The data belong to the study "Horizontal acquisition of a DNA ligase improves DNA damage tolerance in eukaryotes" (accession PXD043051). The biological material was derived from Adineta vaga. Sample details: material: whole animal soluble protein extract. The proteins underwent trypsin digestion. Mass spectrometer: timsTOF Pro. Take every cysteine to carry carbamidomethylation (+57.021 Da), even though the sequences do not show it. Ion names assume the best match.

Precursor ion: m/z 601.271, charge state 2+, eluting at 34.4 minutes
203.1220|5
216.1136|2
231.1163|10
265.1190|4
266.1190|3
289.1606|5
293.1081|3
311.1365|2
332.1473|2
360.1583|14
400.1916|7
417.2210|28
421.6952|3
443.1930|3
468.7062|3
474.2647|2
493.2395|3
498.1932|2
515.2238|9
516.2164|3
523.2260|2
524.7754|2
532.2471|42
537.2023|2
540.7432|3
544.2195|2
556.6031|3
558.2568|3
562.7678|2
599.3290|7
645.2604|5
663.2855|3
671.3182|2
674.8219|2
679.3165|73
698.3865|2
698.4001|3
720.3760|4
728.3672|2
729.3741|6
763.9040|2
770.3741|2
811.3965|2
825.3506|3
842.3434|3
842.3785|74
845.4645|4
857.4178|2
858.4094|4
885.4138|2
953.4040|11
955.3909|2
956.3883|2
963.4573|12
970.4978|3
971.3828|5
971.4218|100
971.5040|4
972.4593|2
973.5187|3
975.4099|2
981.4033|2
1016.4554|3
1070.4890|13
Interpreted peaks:
* 289.1606 = y2 +NR
* 417.2210 = y3 +Q
* 532.2471 = y4 +D
* 679.3165 = y5 +F
* 842.3785 = y6 +Y
* 421.6952 = y6++
* 971.4218 = y7 +E
* 1070.4890 = y8 +V
* 231.1163 = b2 +MV
* 360.1583 = b3 +E
* 523.2260 = b4 +Y
* 400.1916 = y3-NH3
* 515.2238 = y4-NH3
* 825.3506 = y6-NH3
* 953.4040 = y7-H2O
* 203.1220 = a2
* 311.1365 = YF internal
Suggested sequence: MVEYFDQNR (confidence 0.99)
Intensity explained: 74%
Cleavages seen: 7 of 8
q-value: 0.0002
Termini: one end was not made by the enzyme
Order not shown by the fragments: N8-R9